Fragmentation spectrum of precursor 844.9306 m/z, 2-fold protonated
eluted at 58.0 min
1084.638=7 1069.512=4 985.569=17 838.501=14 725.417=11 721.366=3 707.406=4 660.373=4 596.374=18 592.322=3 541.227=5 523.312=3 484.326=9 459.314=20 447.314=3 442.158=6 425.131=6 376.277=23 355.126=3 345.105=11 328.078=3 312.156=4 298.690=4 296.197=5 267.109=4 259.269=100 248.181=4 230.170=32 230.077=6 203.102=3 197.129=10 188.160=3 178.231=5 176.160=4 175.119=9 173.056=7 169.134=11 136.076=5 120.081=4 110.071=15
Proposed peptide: DNDPVVFLEHM(+15.99)K(+229.16) [confident, 99%]
Chemical formula: C72[13C]4H118N17[15N]O23S
Monoisotopic mass: 1687.8442 Da
Error: +1.4 ppm
Cleavages seen: 7 of 11
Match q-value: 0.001
Organism: Bacillus subtilis
Measured neutral mass: 1687.847 Da
Order not fixed by the main ion series: D1-N2, V6-E9
Matched peaks: y_1 (376.277); y_2 (523.312); y_3 (660.373); b_2 (230.077); b_3 (345.105); b_4 (442.158); b_5 (541.227); y_2-CH4SO (459.314); y_3-CH4SO (596.374); y_4-CH4SO (725.417); y_5-CH4SO (838.501); y_6-CH4SO (985.569); y_7-CH4SO (1084.638); b_3-NH3 (328.078); b_4-NH3 (425.131); int. PVV (296.197); int. DPV (312.156); imm(H) (110.071); imm(F) (120.081); cleaved tag (230.170)

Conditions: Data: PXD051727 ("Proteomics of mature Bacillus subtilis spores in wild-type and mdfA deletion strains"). Sampled organism(s): Bacillus subtilis PY79. Sample conditions: strain: PY79; material: mature spores; extract: high pH reversed-phase peptide fraction; fraction: 1. Digestion of the proteins employed trypsin. The data come from Orbitrap Fusion.